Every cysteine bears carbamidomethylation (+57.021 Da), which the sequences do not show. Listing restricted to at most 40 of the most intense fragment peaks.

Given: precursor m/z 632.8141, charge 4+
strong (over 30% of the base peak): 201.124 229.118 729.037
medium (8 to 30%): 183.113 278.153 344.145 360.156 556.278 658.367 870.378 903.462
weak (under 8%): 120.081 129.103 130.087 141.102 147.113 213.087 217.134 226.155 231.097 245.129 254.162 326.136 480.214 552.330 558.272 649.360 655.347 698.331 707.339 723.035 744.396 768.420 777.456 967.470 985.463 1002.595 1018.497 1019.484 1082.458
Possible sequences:
1. DLDPRPTMDGDPDTPKPVSFTVK, probability 90%
Share of listed intensity explained: 63% | Bonds covered: 8 of 22 | Protein: Cathelicidin antimicrobial peptide (CAMP, P49913) | Protein positions: 60-82 | Precursor neutral mass: 2527.227 Da | Order taken from the database: D1-L2, P4-D9, G10-D11, P12-D13, P15-K16, P17-V22
Annotated peaks: immonium F at 120.081; y1-H2O at 129.103; y1-NH3 at 130.087; y1 at 147.113; a2 at 201.124; int DP at 213.087; int PK at 226.155; b2 at 229.118; int PR at 254.162; b3-H2O at 326.136; b3 at 344.145; y10^2+ at 552.330; y12-H2O^2+ at 649.360; y12^2+ at 658.367; int PRPTMD at 698.331; y20^3+ at 729.037; y14^2+ at 744.396; y7 at 777.456; y9 at 1002.595

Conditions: Taxon: Homo sapiens. These are HCD spectra.